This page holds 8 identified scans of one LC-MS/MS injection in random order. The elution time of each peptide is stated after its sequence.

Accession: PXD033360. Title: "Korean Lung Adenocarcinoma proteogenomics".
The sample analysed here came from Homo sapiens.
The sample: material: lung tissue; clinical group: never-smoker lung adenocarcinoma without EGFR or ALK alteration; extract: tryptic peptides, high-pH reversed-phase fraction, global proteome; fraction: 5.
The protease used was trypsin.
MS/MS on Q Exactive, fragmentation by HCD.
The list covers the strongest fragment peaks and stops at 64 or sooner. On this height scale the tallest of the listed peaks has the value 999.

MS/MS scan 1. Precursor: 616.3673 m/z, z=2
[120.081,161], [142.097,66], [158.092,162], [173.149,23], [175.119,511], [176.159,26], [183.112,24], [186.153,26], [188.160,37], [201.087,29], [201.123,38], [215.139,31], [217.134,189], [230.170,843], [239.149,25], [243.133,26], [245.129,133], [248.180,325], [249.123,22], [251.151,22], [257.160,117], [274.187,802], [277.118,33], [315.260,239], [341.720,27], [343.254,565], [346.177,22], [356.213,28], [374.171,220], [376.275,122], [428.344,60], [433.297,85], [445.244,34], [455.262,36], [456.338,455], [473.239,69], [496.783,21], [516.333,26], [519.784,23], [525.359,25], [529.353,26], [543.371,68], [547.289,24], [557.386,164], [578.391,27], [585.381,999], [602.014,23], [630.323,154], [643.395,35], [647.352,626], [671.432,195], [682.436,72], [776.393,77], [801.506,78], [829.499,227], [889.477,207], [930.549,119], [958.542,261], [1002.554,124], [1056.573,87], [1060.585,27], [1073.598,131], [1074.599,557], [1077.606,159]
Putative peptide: [TMT6plex]-LLEPFEVR
Reliability: confident
Other contenders: none
Annotated peaks: 175.119 -> y1; 274.187 -> y2; 647.352 -> y5; 776.393 -> y6; 889.477 -> y7; 445.244 -> y7++; 343.254 -> b1; 456.338 -> b2; 585.381 -> b3; 682.436 -> b4; 829.499 -> b5; 958.542 -> b6; 158.092 -> y1-NH3; 257.160 -> y2-NH3; 630.323 -> y5-NH3; 315.260 -> a1; 428.344 -> a2; 557.386 -> a3; 801.506 -> a5; 930.549 -> a6; 215.139 -> LE-CO internal; 217.134 -> PF-CO internal; 243.133 -> LE internal; 245.129 -> PF internal; 249.123 -> FE-CO internal; 277.118 -> FE internal; 374.171 -> EPF internal; 473.239 -> PFEV internal; 120.081 -> immonium F; 230.170 -> whole tag
RT (min): 156.0

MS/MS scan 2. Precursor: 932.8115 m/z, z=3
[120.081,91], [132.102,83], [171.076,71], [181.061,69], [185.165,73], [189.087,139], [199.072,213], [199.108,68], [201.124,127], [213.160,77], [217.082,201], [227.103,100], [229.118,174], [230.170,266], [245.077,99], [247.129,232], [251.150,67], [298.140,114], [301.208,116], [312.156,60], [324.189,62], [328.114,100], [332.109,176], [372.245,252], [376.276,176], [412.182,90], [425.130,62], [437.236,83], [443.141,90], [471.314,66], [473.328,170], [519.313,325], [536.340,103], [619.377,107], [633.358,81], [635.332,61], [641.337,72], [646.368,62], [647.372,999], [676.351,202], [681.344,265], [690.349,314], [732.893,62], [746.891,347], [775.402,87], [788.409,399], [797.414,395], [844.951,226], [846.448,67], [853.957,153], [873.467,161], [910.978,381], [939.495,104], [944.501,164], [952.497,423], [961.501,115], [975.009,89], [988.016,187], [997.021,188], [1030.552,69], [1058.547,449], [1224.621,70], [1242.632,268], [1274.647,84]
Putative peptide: [TMT6plex]-AAFQPEANPSHLTLNTALVESEDL
Reliability: confident
Other contenders: none
Annotated peaks: 132.102 -> y1; 247.129 -> y2; 301.208 -> b1; 372.245 -> b2; 519.313 -> b3; 647.372 -> b4; 873.467 -> b6; 944.501 -> b7; 1058.547 -> b8; 1242.632 -> b10; 690.349 -> b11++; 746.891 -> b12++; 797.414 -> b13++; 853.957 -> b14++; 910.978 -> b15++; 961.501 -> b16++; 997.021 -> b17++; 229.118 -> y2-H2O; 1224.621 -> b10-H2O; 681.344 -> b11-H2O++; 788.409 -> b13-H2O++; 844.951 -> b14-H2O++; 952.497 -> b16-H2O++; 988.016 -> b17-H2O++; 619.377 -> a4; 1030.552 -> a8; 185.165 -> LV-CO internal; 189.087 -> ES-CO internal; 199.072 -> ES-H2O internal; 199.108 -> PE-CO internal; 213.160 -> LV internal; 217.082 -> ES internal; 227.103 -> PE internal; 245.077 -> ED internal; 251.150 -> HL internal; 298.140 -> PEA internal; 332.109 -> SED internal; 412.182 -> PEAN internal; 120.081 -> immonium F; 230.170 -> whole tag
RT (min): 162.6

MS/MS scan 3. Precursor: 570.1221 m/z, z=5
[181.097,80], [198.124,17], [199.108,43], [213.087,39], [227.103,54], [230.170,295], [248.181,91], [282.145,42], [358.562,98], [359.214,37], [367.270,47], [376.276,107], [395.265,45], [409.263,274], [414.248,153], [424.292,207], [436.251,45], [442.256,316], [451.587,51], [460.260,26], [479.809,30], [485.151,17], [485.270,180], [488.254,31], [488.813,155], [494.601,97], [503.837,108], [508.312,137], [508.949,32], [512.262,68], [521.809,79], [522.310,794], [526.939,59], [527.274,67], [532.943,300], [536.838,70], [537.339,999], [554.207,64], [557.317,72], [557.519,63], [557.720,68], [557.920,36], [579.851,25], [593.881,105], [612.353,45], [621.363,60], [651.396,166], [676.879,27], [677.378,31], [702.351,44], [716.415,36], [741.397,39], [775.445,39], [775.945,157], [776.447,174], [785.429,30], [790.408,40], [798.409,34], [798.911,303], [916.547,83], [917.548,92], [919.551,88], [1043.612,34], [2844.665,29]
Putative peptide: [TMT6plex]-ETK[TMT6plex]PEPM[Oxidation]EEDLPENK[TMT6plex]K[TMT6plex]
Reliability: fairly confident
Other contenders: none
Annotated peaks: 376.276 -> y1; 367.270 -> y2++; 424.292 -> y3++; 488.813 -> y4++; 537.339 -> y5++; 358.562 -> y5+++; 593.881 -> y6++; 651.396 -> y7++; 359.214 -> b1; 460.260 -> b2; 409.263 -> b3++; 1043.612 -> b5; 522.310 -> b5++; 479.809 -> y4-H2O++; 557.317 -> precursor-CH4SO^5; 199.108 -> PE-CO internal; 227.103 -> PE internal; 230.170 -> whole tag; 557.519 -> precursor-CH4SO^5 isotope; 557.720 -> precursor-CH4SO^5 2nd isotope; 557.920 -> precursor-CH4SO^5 3rd isotope
RT (min): 89.8

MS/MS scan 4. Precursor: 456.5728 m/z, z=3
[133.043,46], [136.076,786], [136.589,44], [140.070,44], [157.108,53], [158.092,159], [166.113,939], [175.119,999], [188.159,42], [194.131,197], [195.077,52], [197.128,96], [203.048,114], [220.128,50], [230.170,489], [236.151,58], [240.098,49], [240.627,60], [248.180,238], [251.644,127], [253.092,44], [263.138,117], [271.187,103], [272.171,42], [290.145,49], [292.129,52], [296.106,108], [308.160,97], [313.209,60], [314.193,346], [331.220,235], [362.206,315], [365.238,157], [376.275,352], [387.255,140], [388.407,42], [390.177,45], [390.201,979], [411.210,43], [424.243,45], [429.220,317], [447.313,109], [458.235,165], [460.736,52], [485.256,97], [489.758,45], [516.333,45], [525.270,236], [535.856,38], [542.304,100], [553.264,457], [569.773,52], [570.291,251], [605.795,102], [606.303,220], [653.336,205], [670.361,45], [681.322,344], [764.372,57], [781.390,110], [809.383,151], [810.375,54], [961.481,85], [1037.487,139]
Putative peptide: [TMT6plex]-C[Carbamidomethyl]YQQIDRR
Reliability: confident
Other contenders: none
Annotated peaks: 175.119 -> y1; 331.220 -> y2; 166.113 -> y2++; 489.758 -> y7++; 390.201 -> b1; 553.264 -> b2; 681.322 -> b3; 809.383 -> b4; 1037.487 -> b6; 157.108 -> y1-H2O; 158.092 -> y1-NH3; 313.209 -> y2-H2O; 314.193 -> y2-NH3; 429.220 -> y3-NH3; 542.304 -> y4-NH3; 670.361 -> y5-NH3; 961.481 -> y7-NH3; 362.206 -> a1; 525.270 -> a2; 781.390 -> a4; 292.129 -> YQ internal; 133.043 -> immonium C(cam); 136.076 -> immonium Y; 230.170 -> whole tag
RT (min): 71.2

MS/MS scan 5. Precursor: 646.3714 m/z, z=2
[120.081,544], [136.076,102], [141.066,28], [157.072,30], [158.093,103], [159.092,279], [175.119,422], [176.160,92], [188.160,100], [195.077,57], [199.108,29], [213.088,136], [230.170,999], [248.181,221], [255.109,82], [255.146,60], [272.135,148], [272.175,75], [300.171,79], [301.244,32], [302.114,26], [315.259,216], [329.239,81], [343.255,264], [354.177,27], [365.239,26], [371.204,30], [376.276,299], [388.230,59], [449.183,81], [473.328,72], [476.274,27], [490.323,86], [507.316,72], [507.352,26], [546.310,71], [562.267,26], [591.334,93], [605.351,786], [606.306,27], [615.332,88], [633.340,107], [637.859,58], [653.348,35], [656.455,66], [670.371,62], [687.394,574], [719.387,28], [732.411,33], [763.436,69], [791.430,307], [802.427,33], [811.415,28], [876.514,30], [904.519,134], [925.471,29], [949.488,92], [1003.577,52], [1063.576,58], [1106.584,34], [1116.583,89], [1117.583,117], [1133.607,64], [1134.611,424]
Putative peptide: [TMT6plex]-LFDWIVNR
Reliability: confident
Other contenders: none
Annotated peaks: 175.119 -> y1; 388.230 -> y3; 687.394 -> y5; 802.427 -> y6; 949.488 -> y7; 343.255 -> b1; 490.323 -> b2; 605.351 -> b3; 791.430 -> b4; 904.519 -> b5; 1003.577 -> b6; 158.093 -> y1-NH3; 272.135 -> y2-NH3; 371.204 -> y3-NH3; 670.371 -> y5-NH3; 315.259 -> a1; 763.436 -> a4; 876.514 -> a5; 637.859 -> precursor-NH3++; 272.175 -> WI-CO internal; 300.171 -> WI internal; 302.114 -> DW internal; 449.183 -> FDW internal; 562.267 -> FDWI internal; 120.081 -> immonium F; 159.092 -> immonium W; 230.170 -> whole tag
RT (min): 171.1

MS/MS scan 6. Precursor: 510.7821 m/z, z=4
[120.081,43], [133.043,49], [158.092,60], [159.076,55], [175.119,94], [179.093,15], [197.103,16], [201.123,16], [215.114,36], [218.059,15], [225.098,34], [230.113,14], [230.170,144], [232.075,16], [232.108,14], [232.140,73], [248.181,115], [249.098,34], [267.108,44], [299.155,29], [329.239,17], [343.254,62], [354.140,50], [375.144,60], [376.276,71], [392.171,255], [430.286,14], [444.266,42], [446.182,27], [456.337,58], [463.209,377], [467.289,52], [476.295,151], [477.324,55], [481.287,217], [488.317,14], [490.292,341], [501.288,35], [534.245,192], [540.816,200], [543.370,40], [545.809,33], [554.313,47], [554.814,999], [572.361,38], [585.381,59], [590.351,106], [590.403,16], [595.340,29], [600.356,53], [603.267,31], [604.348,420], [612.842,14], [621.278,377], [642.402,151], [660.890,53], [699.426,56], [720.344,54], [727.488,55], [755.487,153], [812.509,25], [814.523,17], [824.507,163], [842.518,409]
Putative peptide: [TMT6plex]-LIEGLSHEVIVSAAC[Carbamidomethyl]GR
Reliability: confident
Other contenders: none
Annotated peaks: 175.119 -> y1; 232.140 -> y2; 392.171 -> y3; 463.209 -> y4; 232.108 -> y4++; 534.245 -> y5; 621.278 -> y6; 720.344 -> y7; 343.254 -> b1; 456.337 -> b2; 585.381 -> b3; 642.402 -> b4; 755.487 -> b5; 842.518 -> b6; 490.292 -> b7++; 554.814 -> b8++; 604.348 -> b9++; 660.890 -> b10++; 158.092 -> y1-NH3; 215.114 -> y2-NH3; 375.144 -> y3-NH3; 446.182 -> y4-NH3; 603.267 -> y6-H2O; 824.507 -> b6-H2O; 481.287 -> b7-H2O++; 545.809 -> b8-H2O++; 595.340 -> b9-H2O++; 727.488 -> a5; 814.523 -> a6; 159.076 -> SA internal; 197.103 -> SH-CO internal; 201.123 -> LS internal; 218.059 -> C[Carbamidomethyl]G internal; 225.098 -> SH internal; 230.113 -> SAA internal; 232.075 -> AC[Carbamidomethyl] internal; 249.098 -> HE-H2O internal; 267.108 -> HE internal; 354.140 -> SHE internal; 133.043 -> immonium C(cam); 230.170 -> whole tag
RT (min): 151.0

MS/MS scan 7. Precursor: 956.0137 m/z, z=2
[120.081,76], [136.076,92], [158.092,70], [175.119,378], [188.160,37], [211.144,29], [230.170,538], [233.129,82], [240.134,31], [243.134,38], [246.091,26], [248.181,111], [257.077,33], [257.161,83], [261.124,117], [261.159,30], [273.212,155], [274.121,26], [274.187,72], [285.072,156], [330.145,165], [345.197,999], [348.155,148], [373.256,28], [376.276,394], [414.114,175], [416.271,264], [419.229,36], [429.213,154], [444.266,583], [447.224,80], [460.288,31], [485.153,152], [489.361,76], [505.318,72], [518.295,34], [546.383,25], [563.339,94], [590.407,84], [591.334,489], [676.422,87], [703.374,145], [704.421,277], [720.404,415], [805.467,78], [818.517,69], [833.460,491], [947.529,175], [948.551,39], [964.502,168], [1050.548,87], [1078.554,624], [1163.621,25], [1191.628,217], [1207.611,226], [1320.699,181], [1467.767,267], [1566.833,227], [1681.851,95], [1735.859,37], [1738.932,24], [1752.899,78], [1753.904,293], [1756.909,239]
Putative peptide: [TMT6plex]-DVFLEMNIPYSVVR
Reliability: confident
Other contenders: none
Annotated peaks: 175.119 -> y1; 274.187 -> y2; 373.256 -> y3; 460.288 -> y4; 720.404 -> y6; 947.529 -> y8; 1207.611 -> y10; 1320.699 -> y11; 1467.767 -> y12; 1566.833 -> y13; 345.197 -> b1; 444.266 -> b2; 591.334 -> b3; 704.421 -> b4; 833.460 -> b5; 964.502 -> b6; 1078.554 -> b7; 1191.628 -> b8; 158.092 -> y1-NH3; 257.161 -> y2-NH3; 703.374 -> y6-NH3; 416.271 -> a2; 563.339 -> a3; 676.422 -> a4; 805.467 -> a5; 1050.548 -> a7; 211.144 -> IP internal; 233.129 -> PY-CO internal; 243.134 -> LE internal; 246.091 -> MN internal; 261.124 -> PY internal; 261.159 -> FL internal; 330.145 -> PYS-H2O internal; 348.155 -> PYS internal; 447.224 -> PYSV internal; 120.081 -> immonium F; 136.076 -> immonium Y; 230.170 -> whole tag
RT (min): 170.6

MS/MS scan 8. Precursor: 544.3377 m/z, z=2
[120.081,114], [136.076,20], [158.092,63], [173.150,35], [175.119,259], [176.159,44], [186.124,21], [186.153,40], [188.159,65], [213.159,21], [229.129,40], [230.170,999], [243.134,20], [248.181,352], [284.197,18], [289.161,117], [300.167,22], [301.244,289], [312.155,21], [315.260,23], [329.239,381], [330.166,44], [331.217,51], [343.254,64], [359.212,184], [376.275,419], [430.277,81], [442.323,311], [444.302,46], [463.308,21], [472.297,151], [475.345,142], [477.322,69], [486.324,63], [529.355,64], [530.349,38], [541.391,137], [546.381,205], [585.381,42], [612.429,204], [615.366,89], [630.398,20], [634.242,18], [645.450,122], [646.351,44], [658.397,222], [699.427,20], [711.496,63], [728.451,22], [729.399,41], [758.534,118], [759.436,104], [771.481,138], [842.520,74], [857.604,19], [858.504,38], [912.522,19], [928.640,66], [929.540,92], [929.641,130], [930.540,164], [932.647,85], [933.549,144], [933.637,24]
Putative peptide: [TMT6plex]-VLSELAAR
Reliability: confident
Other contenders: none
Annotated peaks: 175.119 -> y1; 430.277 -> y4; 646.351 -> y6; 759.436 -> y7; 329.239 -> b1; 442.323 -> b2; 529.355 -> b3; 658.397 -> b4; 771.481 -> b5; 842.520 -> b6; 158.092 -> y1-NH3; 229.129 -> y2-NH3; 300.167 -> y3-NH3; 301.244 -> a1; 630.398 -> a4; 312.155 -> LSE-H2O internal; 330.166 -> LSE internal; 230.170 -> whole tag
RT (min): 128.6